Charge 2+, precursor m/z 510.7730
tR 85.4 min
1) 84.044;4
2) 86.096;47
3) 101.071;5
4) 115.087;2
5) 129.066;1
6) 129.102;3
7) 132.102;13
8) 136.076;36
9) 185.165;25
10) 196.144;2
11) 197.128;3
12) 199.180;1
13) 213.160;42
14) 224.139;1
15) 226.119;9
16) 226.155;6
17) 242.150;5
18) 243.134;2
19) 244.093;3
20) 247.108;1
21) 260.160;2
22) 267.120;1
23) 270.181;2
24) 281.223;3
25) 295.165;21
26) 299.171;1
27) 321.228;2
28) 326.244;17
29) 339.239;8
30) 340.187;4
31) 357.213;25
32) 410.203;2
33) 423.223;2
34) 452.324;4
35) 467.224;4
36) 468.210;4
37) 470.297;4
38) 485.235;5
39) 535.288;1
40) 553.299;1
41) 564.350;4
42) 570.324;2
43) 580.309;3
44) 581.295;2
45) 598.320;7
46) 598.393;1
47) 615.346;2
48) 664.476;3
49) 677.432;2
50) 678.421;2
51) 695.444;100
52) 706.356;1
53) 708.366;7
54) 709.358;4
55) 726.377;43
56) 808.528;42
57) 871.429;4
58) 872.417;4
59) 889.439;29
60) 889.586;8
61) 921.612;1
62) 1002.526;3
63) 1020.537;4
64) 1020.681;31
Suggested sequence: QLADGLQYI, probability 80% / QLQDIQYL, probability 15%
More than one sequence is compatible with the scan.
Observed mass: 1019.531 Da
Marked peaks (first sequence):
132.10 → y1
295.17 → y2
423.22 → y3
242.15 → b2
485.24 → b5
598.32 → b6
726.38 → b7
889.44 → b8
224.14 → b2-H2O
410.20 → b4-H2O
467.22 → b5-H2O
468.21 → b5-NH3
580.31 → b6-H2O
581.30 → b6-NH3
709.36 → b7-NH3
871.43 → b8-H2O
872.42 → b8-NH3
101.07 → a1
570.32 → a6
1020.54 → precursor
244.09 → int ADG
299.17 → int GLQ
84.04 → Imm-Q-NH3
86.10 → Imm-L/I
136.08 → Imm-Y
Apparently also in the isolation window: VLIPKLPQL (2+, m/z 510.85): b2 213.16, y2 260.16, b3 326.24, y3 357.21, y4 470.30, y5 598.39, b6 664.48, y6 695.44, y7 808.53, b8 889.59, y8 921.61

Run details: Sample from Homo sapiens. The sample: run type: fraction series; strain: SK-N-MC expressing HLA-A*02:01; material: cells; health: Ewing sarcoma; treatment: untreated; extract: HLA class I peptides (bb7.2 immunoprecipitation); fraction: 4. Keep in mind that nobody digested this sample with a protease before measuring it. What were the spectra measured on? Orbitrap Fusion.